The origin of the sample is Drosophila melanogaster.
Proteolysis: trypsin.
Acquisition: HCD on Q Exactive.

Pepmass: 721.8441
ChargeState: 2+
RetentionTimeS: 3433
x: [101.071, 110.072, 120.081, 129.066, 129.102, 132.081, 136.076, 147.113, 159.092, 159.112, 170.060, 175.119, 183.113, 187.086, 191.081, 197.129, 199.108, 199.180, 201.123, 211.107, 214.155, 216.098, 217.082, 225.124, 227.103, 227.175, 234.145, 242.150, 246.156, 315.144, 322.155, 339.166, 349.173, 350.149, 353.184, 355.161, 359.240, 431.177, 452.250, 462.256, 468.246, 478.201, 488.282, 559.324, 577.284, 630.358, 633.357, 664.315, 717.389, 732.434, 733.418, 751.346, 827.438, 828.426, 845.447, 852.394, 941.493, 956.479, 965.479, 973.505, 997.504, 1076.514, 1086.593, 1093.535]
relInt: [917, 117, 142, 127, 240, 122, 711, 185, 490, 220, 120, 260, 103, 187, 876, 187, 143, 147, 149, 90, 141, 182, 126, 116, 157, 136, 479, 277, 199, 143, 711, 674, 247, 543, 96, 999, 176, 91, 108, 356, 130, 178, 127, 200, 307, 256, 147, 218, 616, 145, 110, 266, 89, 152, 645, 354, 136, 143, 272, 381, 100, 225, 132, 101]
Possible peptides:
1. YWQLTSSN[Deamidated]LDSK - 99%
Mods: deamidation on N8; Molecular formula: C64H95N15O23; Theoretical neutral mass: 1441.6725 Da; Precursor error: +0.8 ppm; Bonds covered: 10 of 11; Measured neutral mass: 1441.674 Da; Residues the ladder does not order: Y1-W2
Labelled peaks: 101.071 [Q immonium], 129.102 [y1-H2O], 136.076 [Y immonium], 147.113 [y1], 159.092 [W immonium], 234.145 [y2], 322.155 [a2], 349.173 [y3], 350.149 [b2], 431.177 [int(SN[Deamidated]LD)], 462.256 [y4], 577.284 [y5], 664.315 [y6], 751.346 [y7], 852.394 [y8], 965.479 [y9], 1076.514 [b9-H2O], 1093.535 [y10]